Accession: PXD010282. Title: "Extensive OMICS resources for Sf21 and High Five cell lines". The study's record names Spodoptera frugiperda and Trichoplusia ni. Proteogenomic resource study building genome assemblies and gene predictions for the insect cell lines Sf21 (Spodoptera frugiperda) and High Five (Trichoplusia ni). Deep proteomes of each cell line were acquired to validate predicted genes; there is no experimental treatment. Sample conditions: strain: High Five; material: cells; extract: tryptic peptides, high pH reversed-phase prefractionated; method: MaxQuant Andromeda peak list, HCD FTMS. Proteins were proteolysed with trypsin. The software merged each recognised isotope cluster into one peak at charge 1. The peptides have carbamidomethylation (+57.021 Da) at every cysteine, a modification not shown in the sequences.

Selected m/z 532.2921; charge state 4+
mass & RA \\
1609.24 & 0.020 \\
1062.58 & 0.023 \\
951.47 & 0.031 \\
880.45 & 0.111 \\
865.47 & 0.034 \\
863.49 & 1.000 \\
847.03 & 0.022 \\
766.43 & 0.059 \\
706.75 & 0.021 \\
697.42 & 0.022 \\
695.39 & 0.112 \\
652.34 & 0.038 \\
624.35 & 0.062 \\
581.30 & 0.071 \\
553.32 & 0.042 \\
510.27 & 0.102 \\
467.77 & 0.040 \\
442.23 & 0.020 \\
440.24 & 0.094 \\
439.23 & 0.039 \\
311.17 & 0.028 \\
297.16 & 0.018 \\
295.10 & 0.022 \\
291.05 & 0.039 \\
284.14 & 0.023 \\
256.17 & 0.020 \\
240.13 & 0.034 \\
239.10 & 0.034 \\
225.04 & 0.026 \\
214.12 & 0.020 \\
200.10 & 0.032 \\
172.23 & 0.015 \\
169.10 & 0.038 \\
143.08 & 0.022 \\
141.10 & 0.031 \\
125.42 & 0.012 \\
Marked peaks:
440.24	y4
553.32	y5 +L
624.35	y6 +A
695.39	y7 +A
766.43	y8 +A
863.49	y9 +P
467.77	y10++ +A
1062.58	y12 +GA
143.08	b2 +AA
200.10	b3 +G
297.16	b4 +P
439.23	b6 +AA
510.27	b7 +A
581.30	b8 +A
652.34	b9 +A
880.45	b11 +LD
141.10	internal-PA-CO
169.10	internal-PA
214.12	internal-AAA
240.13	internal-PAA
256.17	internal-AAL
311.17	internal-PAAA
Match: AAGPAAAAALDALGAAPAAALGHAR
Probability: 99%
PTMs: none
Elemental formula: C92H152N30O28
Explained intensity: 86%
Bonds covered: 16 of 24
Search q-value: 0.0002
Source protein: Uncharacterized protein LOC113506598 (LOC113506598, A0A7E5WYH3)
Taxon: Trichoplusia ni
Order not shown by the fragments: L10-D11, A12-L13, G14-A15, G22-R25